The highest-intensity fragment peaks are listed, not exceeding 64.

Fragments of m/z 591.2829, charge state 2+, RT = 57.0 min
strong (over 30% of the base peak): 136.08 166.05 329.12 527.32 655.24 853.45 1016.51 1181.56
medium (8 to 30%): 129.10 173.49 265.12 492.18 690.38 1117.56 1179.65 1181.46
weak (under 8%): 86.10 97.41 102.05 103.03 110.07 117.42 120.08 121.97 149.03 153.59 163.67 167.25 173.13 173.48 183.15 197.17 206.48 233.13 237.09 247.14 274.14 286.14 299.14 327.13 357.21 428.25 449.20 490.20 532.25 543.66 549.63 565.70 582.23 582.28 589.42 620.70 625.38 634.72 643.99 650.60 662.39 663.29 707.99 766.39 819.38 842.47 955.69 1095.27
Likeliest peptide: KLDAVYYYM(ox) (0.99)
Modifications: oxidation on M9 | Error: +3.2 ppm | Share of listed intensity explained: 74% | Bonds covered: 6 of 8 | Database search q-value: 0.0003 | Protein match: Telomerase-binding protein EST1A (SMG6, Q86US8) | Protein positions: 782-790 | Residues whose order the peaks leave open: K1-D3
Annotation:
| m/z | ion |
|---|---|
| 86.10 | L/I immonium |
| 102.05 | y1-CH4SO |
| 136.08 | Y immonium |
| 166.05 | y1 |
| 265.12 | y2-CH4SO |
| 286.14 | internal DAV |
| 299.14 | internal YY-CO |
| 327.13 | internal YY |
| 329.12 | y2 |
| 357.21 | b3 |
| 428.25 | b4 |
| 449.20 | internal DAVY |
| 490.20 | internal YYY |
| 492.18 | y3 |
| 527.32 | b5 |
| 582.28 | precursor-H2O++ |
| 655.24 | y4 |
| 662.39 | a6 |
| 690.38 | b6 |
| 853.45 | b7 |
| 1016.51 | b8 |
| 1181.56 | precursor |

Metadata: Source species: Homo sapiens. Conditions of this sample: run type: fraction series; strain: SK-N-MC expressing HLA-A*02:01; material: cells; health: Ewing sarcoma; treatment: untreated; extract: HLA class I peptides (bb7.2 immunoprecipitation); fraction: 6. The experiment did not involve protease digestion of the sample. MS/MS acquired on Orbitrap Fusion.